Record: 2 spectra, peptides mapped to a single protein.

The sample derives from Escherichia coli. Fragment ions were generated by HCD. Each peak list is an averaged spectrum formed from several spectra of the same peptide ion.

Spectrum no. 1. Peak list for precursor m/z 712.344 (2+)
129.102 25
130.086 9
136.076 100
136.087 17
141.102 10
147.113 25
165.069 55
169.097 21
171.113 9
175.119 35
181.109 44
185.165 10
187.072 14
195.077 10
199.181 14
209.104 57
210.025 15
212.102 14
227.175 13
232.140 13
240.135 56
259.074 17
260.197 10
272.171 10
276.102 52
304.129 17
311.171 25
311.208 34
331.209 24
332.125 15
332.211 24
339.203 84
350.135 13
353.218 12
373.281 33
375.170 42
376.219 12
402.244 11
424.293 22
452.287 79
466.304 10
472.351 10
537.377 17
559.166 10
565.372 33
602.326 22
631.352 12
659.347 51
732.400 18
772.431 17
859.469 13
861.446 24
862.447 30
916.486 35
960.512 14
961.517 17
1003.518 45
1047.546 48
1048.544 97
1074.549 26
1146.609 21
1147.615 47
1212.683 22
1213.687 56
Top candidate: EGYASGSLGPTTAGR
Confidence in the match: near certain
Matched peaks:
Imm-Y: 136.08
y1: 175.12
b2: 187.07
y2: 232.14
b3-18: 332.13
b3: 350.14
y6: 602.33
y7: 659.35
y8: 772.43
y9: 859.47
y10: 916.49
y11: 1003.52
y12: 1074.55

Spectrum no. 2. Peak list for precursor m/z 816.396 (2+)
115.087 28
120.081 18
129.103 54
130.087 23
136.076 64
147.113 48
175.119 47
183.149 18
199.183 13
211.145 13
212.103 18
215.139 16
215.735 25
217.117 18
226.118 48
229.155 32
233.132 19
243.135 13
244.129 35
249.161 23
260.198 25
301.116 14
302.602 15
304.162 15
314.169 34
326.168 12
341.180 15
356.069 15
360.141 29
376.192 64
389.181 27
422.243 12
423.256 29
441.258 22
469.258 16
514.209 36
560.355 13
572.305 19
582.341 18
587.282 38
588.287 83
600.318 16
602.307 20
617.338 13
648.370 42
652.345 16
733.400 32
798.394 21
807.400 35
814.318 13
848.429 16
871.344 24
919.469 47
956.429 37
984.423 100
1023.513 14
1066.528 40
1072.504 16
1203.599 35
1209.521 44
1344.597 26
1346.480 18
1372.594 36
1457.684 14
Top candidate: E[-18.0106]RMDNGEGLPQYIK
Confidence in the match: near certain
Matched peaks:
y1-18: 129.10
y1-17: 130.09
Imm-Y: 136.08
y1: 147.11
y2: 260.20
internal NGE: 301.12
internal PQY: 389.18
y3: 423.26
b4: 514.21
y5: 648.37
prec-18^2: 807.40
b7: 814.32
b8: 871.34
a9: 956.43
b9: 984.42
b11: 1209.52
a12: 1344.60
b12: 1372.59

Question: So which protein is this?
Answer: Fumarate hydratase class I, aerobic (fumA, P0AC33).

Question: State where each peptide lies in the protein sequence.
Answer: ERMDNGEGLPQYIK (402-415), EGYASGSLGPTTAGR (429-443).

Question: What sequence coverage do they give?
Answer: 5%, that is 29 of 548 residues.